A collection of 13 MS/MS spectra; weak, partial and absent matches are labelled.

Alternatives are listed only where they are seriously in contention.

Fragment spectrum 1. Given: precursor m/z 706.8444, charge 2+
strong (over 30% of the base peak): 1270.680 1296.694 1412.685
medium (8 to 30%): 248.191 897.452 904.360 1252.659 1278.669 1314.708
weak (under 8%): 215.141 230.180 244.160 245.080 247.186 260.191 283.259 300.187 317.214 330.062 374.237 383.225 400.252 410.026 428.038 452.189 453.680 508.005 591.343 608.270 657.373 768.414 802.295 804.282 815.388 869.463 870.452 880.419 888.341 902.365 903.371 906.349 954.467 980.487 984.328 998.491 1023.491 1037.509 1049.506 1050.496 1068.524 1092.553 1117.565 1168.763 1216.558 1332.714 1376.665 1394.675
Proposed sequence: R[+6.0201]GLNSSFETS[+79.9663]PK[+4.0251]
Match confidence: probable, 85%
Not ruled out: something unlisted (unlikely, 15%)
Elemental formula: C50[13C]6H88[2H]4N17O23P | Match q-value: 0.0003
Ions assigned:
- 230.180: y2-H2O
- 248.191: y2
- 317.214: y3-H3PO4
- 768.414: b7
- 869.463: a8
- 870.452: a8 isotope
- 880.419: b8-NH3
- 897.452: b8
- 980.487: b9-H2O
- 998.491: b9
- 1412.685: precursor

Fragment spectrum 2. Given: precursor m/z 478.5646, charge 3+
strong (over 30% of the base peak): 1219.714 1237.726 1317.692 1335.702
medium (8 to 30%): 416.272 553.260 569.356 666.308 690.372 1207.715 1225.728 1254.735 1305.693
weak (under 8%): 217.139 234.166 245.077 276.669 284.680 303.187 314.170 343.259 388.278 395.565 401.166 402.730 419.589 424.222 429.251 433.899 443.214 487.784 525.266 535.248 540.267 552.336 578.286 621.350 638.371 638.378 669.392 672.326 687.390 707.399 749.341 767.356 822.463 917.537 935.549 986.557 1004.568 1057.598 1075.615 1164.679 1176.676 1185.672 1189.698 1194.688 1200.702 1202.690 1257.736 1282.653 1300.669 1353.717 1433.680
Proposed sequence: AR[+6.0201]S[+79.9663]LPSS[+79.9663]PER[+6.0201]R[+6.0201]
Match confidence: likely, 80%
Not ruled out: AR[+6.0201]S[+79.9663]LPS[+79.9663]SPER[+6.0201]R[+6.0201] (unlikely, 10%)
These differ only in where the modification sits.
Ions assigned (best match):
- 217.139: b2-NH3
- 234.166: b2
- 276.669: y4-NH3++
- 303.187: b3-H3PO4
- 343.259: y2
- 401.166: b3
- 416.272: b4-H3PO4
- 552.336: y4-NH3
- 569.356: y4
- 578.286: b10-H3PO4++
- 638.378: y5-H3PO4
- 767.356: b7-H3PO4
- 822.463: y7-H3PO4
- 935.549: y8-H3PO4
- 1433.680: precursor

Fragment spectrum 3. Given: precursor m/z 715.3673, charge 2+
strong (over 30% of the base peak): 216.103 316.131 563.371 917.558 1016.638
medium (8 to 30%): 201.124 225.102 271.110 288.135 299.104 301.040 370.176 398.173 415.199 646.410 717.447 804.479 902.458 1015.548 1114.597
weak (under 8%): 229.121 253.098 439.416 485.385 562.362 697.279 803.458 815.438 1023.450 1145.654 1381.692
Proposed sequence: WEVLSAT[+79.9663]PTTIK[+4.0251]
Match confidence: probable, 95%
Not ruled out: nothing close
Elemental formula: C62H97[2H]4N14O22P | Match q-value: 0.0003
Ions assigned:
- 201.124: internal LS
- 229.121: internal EV
- 288.135: a2
- 316.131: b2
- 415.199: b3
- 563.371: y5
- 646.410: y6-H3PO4
- 717.447: y7-H3PO4
- 804.479: y8-H3PO4
- 815.438: y7
- 902.458: y8
- 917.558: y9-H3PO4
- 1015.548: y9
- 1016.638: y10-H3PO4
- 1114.597: y10

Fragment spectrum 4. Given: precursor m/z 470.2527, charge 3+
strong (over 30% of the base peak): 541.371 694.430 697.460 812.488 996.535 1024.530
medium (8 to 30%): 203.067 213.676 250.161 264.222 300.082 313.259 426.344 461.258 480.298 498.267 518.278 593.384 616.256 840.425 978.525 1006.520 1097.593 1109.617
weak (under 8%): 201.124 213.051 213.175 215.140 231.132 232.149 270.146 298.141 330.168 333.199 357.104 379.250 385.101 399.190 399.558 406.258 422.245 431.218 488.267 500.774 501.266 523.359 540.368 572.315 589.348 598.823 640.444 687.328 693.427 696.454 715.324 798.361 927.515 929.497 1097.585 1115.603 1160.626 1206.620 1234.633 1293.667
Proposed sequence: R[+6.0201]ST[+79.9663]QGVTLTDLK[+4.0251]
Match confidence: likely, 65%
Not ruled out: R[+6.0201]S[+79.9663]TQGVTLTDLK[+4.0251] (unlikely, 35%)
These differ only in where the modification sits.
Ions assigned (best match):
- 231.132: b4-H3PO4++
- 232.149: b2-H2O
- 250.161: b2
- 264.222: y2
- 330.168: internal LTD
- 333.199: b3-H3PO4
- 379.250: y3
- 431.218: internal TLTD
- 461.258: b4-H3PO4
- 480.298: y4
- 518.278: b5-H3PO4
- 593.384: y5
- 616.256: b5
- 687.328: a6
- 694.430: y6
- 715.324: b6
- 798.361: b7-H2O

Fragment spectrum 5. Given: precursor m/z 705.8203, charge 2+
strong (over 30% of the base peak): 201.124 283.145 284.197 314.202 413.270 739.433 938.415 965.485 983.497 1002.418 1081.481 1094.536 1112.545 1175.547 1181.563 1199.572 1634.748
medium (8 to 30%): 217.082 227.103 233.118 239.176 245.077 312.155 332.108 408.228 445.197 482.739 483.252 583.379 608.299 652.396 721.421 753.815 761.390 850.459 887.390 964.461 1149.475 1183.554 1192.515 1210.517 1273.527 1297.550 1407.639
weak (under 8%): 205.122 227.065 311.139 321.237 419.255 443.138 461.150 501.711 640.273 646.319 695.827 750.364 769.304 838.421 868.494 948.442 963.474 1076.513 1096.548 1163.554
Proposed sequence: ISEDESS[+79.9663]GLVYK[+4.0251]
Match confidence: probable, 85%
Not ruled out: ISEDES[+79.9663]SGLVYK[+4.0251] (unlikely, 15%)
These differ only in where the modification sits.
Elemental formula: C57H88[2H]4N13O26P | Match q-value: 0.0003
Ions assigned (best match):
- 201.124: b2
- 312.155: b3-H2O
- 314.202: y2
- 332.108: internal SED
- 413.270: y3
- 445.197: b4
- 461.150: internal SEDE
- 583.379: y5
- 640.273: y11-H2O++
- 652.396: y6-H3PO4
- 739.433: y7-H3PO4
- 750.364: y6
- 948.442: y8-H2O
- 983.497: y9-H3PO4
- 1081.481: y9
- 1112.545: y10-H3PO4
- 1192.515: y10-H2O
- 1199.572: y11-H3PO4
- 1210.517: y10
- 1297.550: y11

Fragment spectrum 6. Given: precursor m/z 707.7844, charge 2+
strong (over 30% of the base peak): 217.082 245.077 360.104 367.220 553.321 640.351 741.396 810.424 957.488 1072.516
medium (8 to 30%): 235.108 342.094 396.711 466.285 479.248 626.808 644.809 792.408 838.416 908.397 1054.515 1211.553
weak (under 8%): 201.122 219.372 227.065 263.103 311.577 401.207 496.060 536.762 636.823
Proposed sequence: DEDFS[+79.9663]TSSVWR[+6.0201]
Match confidence: confident, 98%
Not ruled out: nothing close
Elemental formula: C51[13C]6H82N15O25P | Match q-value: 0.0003
Ions assigned:
- 217.082: a2
- 227.065: b2-H2O
- 235.108: internal DF-CO
- 245.077: b2
- 263.103: internal DF
- 342.094: b3-H2O
- 360.104: b3
- 367.220: y2
- 466.285: y3
- 479.248: y8-H3PO4++
- 536.762: y9-H3PO4++
- 553.321: y4
- 640.351: y5
- 741.396: y6
- 810.424: y7-H3PO4
- 908.397: y7
- 957.488: y8-H3PO4
- 1072.516: y9-H3PO4

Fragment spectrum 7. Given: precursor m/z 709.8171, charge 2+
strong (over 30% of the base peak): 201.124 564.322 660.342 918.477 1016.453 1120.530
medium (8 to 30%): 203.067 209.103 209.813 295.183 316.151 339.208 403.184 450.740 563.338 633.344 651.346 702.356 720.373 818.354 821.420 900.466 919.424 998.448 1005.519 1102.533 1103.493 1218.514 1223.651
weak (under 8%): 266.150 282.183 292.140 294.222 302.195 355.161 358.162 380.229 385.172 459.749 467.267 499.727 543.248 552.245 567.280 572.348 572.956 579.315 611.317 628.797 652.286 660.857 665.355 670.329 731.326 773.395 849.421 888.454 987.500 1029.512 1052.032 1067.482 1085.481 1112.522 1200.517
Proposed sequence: SLDSPTSS[+79.9663]PGAGTR[+6.0201]
Match confidence: probable, 90%
Not ruled out: SLDSPTS[+79.9663]SPGAGTR[+6.0201] (unlikely, 10%)
These differ only in where the modification sits.
Elemental formula: C47[13C]6H90N17O26P
Ions assigned (best match):
- 201.124: b2
- 203.067: internal DS
- 282.183: y2
- 316.151: b3
- 339.208: y3
- 385.172: b4-H2O
- 403.184: b4
- 459.749: y10-H3PO4++
- 467.267: y5
- 499.727: y10-H2O++
- 543.248: y11-H2O++
- 552.245: y11++
- 564.322: y6
- 633.344: y7-H3PO4
- 720.373: y8-H3PO4
- 731.326: y7
- 818.354: y8
- 821.420: y9-H3PO4
- 918.477: y10-H3PO4
- 998.448: y10-H2O
- 1005.519: y11-H3PO4
- 1016.453: y10
- 1085.481: y11-H2O
- 1103.493: y11
- 1120.530: y12-H3PO4
- 1200.517: y12-H2O
- 1218.514: y12

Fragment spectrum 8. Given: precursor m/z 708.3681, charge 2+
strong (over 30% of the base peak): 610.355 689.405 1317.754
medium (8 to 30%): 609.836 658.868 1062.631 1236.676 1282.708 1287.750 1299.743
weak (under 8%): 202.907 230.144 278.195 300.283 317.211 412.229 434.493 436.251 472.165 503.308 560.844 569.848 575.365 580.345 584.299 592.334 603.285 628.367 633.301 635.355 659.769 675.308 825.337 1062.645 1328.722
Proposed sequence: S[+79.9663]SVGPSK[+4.0251]PVSQPR[+6.0201]
Match confidence: likely, 65%
Not ruled out: SS[+79.9663]VGPSK[+4.0251]PVSQPR[+6.0201] (unlikely, 25%)
These differ only in where the modification sits.
Ions assigned (best match):
- 278.195: y2
- 503.308: y9++
- 689.405: y6
- 1062.631: y10

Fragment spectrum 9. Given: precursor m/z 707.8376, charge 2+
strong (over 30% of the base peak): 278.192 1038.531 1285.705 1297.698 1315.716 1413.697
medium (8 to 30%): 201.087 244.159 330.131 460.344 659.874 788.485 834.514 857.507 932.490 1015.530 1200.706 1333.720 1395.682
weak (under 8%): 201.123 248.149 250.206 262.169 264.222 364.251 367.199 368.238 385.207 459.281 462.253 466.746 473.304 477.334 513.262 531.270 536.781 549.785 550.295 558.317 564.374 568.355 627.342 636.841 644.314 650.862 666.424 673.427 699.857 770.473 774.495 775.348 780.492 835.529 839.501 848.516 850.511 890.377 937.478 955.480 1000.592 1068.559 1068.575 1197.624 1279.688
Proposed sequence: LSTT[+79.9663]PAHS[+79.9663]PVLK[+4.0251]
Match confidence: unlikely, 35%
Not ruled out: LST[+79.9663]TPAHS[+79.9663]PVLK[+4.0251] (unlikely, 35%); LS[+79.9663]TTPAHS[+79.9663]PVLK[+4.0251] (unlikely, 15%)
These differ only in where the modification sits.
Ions assigned (best match):
- 201.123: b2
- 264.222: y2
- 385.207: b4-H3PO4
- 460.344: y4
- 466.746: y8++
- 627.342: y5
- 666.424: y6-H3PO4
- 834.514: y8-H3PO4
- 835.529: y8-H3PO4 isotope
- 932.490: y8
- 1015.530: y9-H3PO4

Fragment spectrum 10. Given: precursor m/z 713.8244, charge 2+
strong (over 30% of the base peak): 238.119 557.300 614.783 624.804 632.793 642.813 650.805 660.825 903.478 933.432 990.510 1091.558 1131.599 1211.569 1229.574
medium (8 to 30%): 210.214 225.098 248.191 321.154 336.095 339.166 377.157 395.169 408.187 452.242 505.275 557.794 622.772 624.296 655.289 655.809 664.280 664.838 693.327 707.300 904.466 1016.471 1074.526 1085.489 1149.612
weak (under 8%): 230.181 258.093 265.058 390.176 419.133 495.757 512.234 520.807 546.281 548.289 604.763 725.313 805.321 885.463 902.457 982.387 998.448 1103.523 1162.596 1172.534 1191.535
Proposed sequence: S[+79.9663]PATSPISSNSHR[+6.0201]
Match confidence: probable, 85%
Not ruled out: something unlisted (unlikely, 15%)
Elemental formula: C48[13C]6H90N19O24P | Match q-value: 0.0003
Ions assigned:
- 238.119: b3-H3PO4
- 265.058: b2
- 336.095: b3
- 339.166: b4-H3PO4
- 419.133: b4-H2O
- 452.242: y8++
- 495.757: y9++
- 546.281: y10++
- 664.838: precursor-H3PO4++
- 885.463: y8-H2O
- 903.478: y8
- 904.466: y8 isotope
- 990.510: y9
- 1074.526: y10-NH3
- 1091.558: y10
- 1162.596: y11

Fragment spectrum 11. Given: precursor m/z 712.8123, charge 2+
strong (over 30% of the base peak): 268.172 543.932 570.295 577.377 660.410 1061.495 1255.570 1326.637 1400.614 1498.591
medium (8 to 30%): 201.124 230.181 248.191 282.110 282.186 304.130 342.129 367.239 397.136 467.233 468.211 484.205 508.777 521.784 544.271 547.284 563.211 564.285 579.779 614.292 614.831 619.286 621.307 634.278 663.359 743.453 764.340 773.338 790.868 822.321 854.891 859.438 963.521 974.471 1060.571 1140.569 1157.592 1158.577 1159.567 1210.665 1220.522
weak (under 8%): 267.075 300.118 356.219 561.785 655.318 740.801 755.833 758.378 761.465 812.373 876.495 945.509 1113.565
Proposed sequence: VS[+79.9663]PSDTT[+79.9663]PLVSR[+6.0201]
Match confidence: confident, 98%
Not ruled out: nothing close
Elemental formula: C47[13C]6H93N15O26P2 | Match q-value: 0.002
Ions assigned:
- 267.075: b2
- 268.172: y2
- 282.110: internal PSD-H2O
- 300.118: internal PSD
- 367.239: y3
- 468.211: b5-H3PO4
- 577.377: y5
- 579.779: y10++
- 614.292: y11-H3PO4++
- 660.410: y6-H3PO4
- 761.465: y7-H3PO4
- 859.438: y7
- 876.495: y8-H3PO4
- 963.521: y9-H3PO4
- 974.471: y8
- 1060.571: y10-H3PO4
- 1061.495: y9

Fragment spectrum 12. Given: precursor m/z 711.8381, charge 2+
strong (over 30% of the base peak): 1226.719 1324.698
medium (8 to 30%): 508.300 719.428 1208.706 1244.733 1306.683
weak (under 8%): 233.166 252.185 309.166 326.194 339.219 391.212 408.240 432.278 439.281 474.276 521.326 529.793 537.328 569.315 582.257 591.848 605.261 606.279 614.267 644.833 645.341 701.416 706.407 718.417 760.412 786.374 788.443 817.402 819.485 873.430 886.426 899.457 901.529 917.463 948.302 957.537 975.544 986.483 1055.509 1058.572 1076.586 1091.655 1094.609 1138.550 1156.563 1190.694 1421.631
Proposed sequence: YR[+6.0201]LS[+79.9663]PTLS[+79.9663]STK[+4.0251]
Match confidence: probable, 95%
Not ruled out: nothing close
Elemental formula: C49[13C]6H91[2H]4N15O24P2 | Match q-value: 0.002
Ions assigned:
- 252.185: y2
- 309.166: b2-NH3
- 326.194: b2
- 339.219: y3
- 408.240: y4-H3PO4
- 439.281: b3
- 508.300: b4-H3PO4
- 521.326: y5-H3PO4
- 606.279: b4
- 706.407: b6-H3PO4
- 719.428: y7-H3PO4
- 786.374: b6-H2O
- 817.402: y7
- 819.485: b7-H3PO4
- 886.426: y8-H3PO4
- 899.457: b7-H2O
- 917.463: b7
- 986.483: b8-H3PO4

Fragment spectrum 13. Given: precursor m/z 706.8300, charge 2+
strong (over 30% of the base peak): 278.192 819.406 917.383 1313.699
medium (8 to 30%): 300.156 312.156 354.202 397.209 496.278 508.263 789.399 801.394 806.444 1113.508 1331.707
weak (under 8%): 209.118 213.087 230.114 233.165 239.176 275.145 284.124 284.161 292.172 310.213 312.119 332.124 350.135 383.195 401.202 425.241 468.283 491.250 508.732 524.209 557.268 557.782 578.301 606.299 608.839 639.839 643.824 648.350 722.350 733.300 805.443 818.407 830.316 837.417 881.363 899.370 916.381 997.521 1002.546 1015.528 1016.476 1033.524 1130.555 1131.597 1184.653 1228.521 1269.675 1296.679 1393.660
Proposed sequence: LADPVPSGGSSS[+79.9663]PR[+6.0201]
Match confidence: likely, 75%
Not ruled out: LADPVPSGGS[+79.9663]SSPR[+6.0201] (unlikely, 10%); LADPVPSGGSS[+79.9663]SPR[+6.0201] (unlikely, 10%)
These differ only in where the modification sits.
Ions assigned (best match):
- 213.087: internal DP
- 278.192: y2
- 284.124: internal ADP
- 284.161: internal VPS
- 300.156: b3
- 312.156: internal DPV
- 383.195: internal ADPV
- 397.209: b4
- 468.283: a5
- 496.278: b5
- 508.263: y11-H3PO4++
- 508.732: y10++
- 578.301: y6-H3PO4
- 722.350: y8-H3PO4
- 733.300: y7
- 819.406: y9-H3PO4
- 899.370: y9-H2O
- 917.383: y9
- 1015.528: y11-H3PO4
- 1113.508: y11
- 1130.555: y12-H3PO4
- 1228.521: y12

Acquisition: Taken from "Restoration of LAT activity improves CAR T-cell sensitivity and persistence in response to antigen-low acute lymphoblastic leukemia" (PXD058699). The sample was taken from Homo sapiens. The sample was digested using trypsin. Tandem mass spectra were obtained on Q Exactive HF-X. These are deconvoluted peaks, so an ion of higher charge, the precursor included, can appear at its 1+ m/z.